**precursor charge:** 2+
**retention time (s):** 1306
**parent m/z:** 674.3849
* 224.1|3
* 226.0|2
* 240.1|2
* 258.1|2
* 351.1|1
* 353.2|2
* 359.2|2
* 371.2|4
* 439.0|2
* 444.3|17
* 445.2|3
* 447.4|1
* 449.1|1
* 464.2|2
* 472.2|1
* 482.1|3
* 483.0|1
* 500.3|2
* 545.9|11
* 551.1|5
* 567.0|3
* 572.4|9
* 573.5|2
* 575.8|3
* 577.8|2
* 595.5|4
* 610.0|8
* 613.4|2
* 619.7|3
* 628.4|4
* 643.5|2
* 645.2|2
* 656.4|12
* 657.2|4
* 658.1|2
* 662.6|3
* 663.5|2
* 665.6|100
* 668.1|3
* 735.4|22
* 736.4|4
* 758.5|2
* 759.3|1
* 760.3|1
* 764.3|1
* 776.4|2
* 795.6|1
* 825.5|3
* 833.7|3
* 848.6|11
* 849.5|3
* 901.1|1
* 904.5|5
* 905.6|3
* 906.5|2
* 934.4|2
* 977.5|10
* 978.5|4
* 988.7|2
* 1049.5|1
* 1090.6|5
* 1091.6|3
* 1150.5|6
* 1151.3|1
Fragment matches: 444.3 (y4); 572.4 (y5); 735.4 (y6); 848.6 (y7); 977.5 (y8); 1090.6 (y9); 545.9 (y9^2+); 610.0 (y10^2+); 258.1 (b2); 371.2 (b3); 500.3 (b4); 613.4 (b5); 776.4 (b6); 904.5 (b7); 240.1 (b2-H2O); 595.5 (b5-H2O); 758.5 (b6-H2O); 665.6 (prec-H2O^2+); 445.2 (y4 iso1); 573.5 (y5 iso1); 736.4 (y6 iso1); 849.5 (y7 iso1); 905.6 (b7 iso1); 978.5 (y8 iso1); 1091.6 (y9 iso1)
Candidates, best first:
- EKLEIYKPTAR | high
Modifications: none
Precursor error: -0.4 ppm
Matched intensity: 71%
Protein match: Isthmin-1 (Ism1, A2ATD1)
Organism: Mus musculus

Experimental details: Species sampled: Mus musculus. Conditions of this sample: material: purified recombinant protein (ISM1-His); genotype: recombinant His-tagged Ism1; method: LC-MS, 6220 time-of-flight. For digestion, trypsin was used. Note that fragmentation was by CID. Low-resolution MS/MS; allow 0.5 m/z on fragment masses.